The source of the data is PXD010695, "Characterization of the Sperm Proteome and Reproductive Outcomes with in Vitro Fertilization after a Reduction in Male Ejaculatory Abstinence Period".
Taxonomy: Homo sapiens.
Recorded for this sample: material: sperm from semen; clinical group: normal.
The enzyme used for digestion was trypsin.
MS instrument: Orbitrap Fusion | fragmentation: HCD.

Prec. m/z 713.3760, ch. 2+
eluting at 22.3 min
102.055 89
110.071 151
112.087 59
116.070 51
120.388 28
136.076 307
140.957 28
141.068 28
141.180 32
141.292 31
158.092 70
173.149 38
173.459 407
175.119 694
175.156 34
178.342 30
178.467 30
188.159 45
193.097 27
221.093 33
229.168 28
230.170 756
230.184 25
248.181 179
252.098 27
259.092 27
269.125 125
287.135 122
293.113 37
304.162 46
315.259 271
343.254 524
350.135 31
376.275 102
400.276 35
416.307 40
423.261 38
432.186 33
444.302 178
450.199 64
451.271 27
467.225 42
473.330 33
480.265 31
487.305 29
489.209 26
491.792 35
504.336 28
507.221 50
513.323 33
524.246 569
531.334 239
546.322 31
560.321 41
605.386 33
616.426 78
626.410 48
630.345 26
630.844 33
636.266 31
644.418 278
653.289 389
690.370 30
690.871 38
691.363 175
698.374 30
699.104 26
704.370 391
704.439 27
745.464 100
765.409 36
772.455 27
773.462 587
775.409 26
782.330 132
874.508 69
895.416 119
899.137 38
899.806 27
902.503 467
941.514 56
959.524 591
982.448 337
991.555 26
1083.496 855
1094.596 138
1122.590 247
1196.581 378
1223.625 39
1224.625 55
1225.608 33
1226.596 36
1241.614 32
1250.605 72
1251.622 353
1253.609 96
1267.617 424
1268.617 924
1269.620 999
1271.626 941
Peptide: [TMT6plex]-LTSIEEGYER
Estimated confidence: confident
Alternatives: none close
Modifications: a TMT 6/10/11-plex tag on the N-terminus | Chemical formula: C59[13C]4H101N14[15N]O22 | Calculated monoisotopic mass: 1424.7350 Da | Mass error: +1.7 ppm | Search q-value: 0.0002 | From protein: IQ motif and ubiquitin-like domain-containing protein (IQUB, Q8NA54) | Residues: 726-735 | Species: Homo sapiens | Measured neutral mass: 1424.737 Da
Peak labels: 102.06 is imm E; 112.09 is imm R-NH3; 136.08 is imm Y; 158.09 is y1-NH3; 175.12 is y1; 193.10 is GY-CO internal; 221.09 is GY internal; 230.17 is whole tag; 259.09 is EE internal; 287.14 is y2-NH3; 293.11 is YE internal; 304.16 is y2; 315.26 is a1; 343.25 is b1; 350.14 is EGY internal; 416.31 is a2; 444.30 is b2; 450.20 is y3-NH3; 467.23 is y3; 507.22 is y4-NH3; 513.32 is b3-H2O; 524.25 is y4; 531.33 is b3; 616.43 is a4; 626.41 is b4-H2O; 636.27 is y5-NH3; 644.42 is b4; 653.29 is y5; 704.37 is parent-H2O++; 745.46 is a5; 773.46 is b5; 782.33 is y6; 874.51 is a6; 895.42 is y7; 902.50 is b6; 941.51 is b7-H2O; 959.52 is b7; 982.45 is y8; 1083.50 is y9; 1094.60 is a8; 1122.59 is b8; 1251.62 is b9